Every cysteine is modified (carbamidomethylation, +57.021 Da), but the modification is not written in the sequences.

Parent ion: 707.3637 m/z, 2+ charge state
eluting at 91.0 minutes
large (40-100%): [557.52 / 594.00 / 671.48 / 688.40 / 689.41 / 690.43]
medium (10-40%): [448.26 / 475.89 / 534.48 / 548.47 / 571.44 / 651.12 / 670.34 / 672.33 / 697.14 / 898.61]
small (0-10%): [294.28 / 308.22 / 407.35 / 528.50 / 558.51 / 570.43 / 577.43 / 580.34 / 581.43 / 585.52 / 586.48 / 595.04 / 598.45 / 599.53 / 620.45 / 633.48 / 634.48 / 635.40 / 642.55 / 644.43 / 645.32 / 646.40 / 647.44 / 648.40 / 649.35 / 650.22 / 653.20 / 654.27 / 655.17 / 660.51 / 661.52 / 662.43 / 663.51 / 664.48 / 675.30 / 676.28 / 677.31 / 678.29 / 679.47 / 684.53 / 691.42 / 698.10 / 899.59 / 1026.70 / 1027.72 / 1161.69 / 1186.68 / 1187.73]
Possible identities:
- INCQGK[Acetyl]TYLFK: 75%
- another sequence or form: 25%
Explained peaks:
y2 294.28
y3 407.35
y4 570.43
y5 671.48
y7 898.61
y8 1026.70
y9 1186.68
y9^2 594.00
y10^2 651.12
y5 isotope 672.33
y7 isotope 899.59
y8 isotope 1027.72
y9 isotope 1187.73

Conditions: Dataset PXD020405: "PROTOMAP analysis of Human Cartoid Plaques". The sample comes from Homo sapiens. Sample conditions: material: carotid atherosclerotic plaque tissue; clinical group: carotid atherosclerosis; method: SDS-PAGE in-gel tryptic digest, label-free LC-MS/MS; fraction: gel band 13. Protease for the digest: trypsin. Fragmentation: CID. Expect fragment mass errors of up to 0.5 m/z.